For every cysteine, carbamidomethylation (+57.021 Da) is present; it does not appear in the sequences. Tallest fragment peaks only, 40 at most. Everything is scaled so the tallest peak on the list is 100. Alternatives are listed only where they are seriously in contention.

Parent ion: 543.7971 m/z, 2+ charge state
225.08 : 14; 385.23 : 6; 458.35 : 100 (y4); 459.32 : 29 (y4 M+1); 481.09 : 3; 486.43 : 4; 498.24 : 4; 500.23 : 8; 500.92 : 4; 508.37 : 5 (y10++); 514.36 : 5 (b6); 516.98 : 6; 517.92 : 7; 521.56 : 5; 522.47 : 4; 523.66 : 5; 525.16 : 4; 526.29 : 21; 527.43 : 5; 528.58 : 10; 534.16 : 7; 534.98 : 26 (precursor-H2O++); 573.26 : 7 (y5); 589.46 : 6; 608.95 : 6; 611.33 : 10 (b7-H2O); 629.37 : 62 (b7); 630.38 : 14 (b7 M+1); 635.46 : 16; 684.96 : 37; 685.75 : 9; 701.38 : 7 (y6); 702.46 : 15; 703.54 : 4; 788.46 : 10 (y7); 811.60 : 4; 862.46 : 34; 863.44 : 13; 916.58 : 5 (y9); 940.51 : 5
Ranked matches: {"AVGASKDPSVR": 0.99}
PTMs: none; Elemental formula: C45H79N15O16; Monoisotopic mass: 1085.5829 Da; From protein: Trehalose monomycolate exporter MmpL3 (mmpL3, P9WJV5); Organism: Mycobacterium tuberculosis; Specificity: one end was not made by the enzyme; Order not shown by the fragments: G3-A4, P8-R11

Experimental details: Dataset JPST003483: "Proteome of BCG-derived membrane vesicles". This one is from Mycobacterium tuberculosis variant bovis BCG. Conditions of this sample: strain: BCG; material: membrane vesicles; extract: SDS-PAGE in-gel tryptic digest. The sample was digested using trypsin. Mass spectrometer: LTQ Orbitrap Velos Pro. Fragment masses are of low resolution, good to about 0.5 m/z.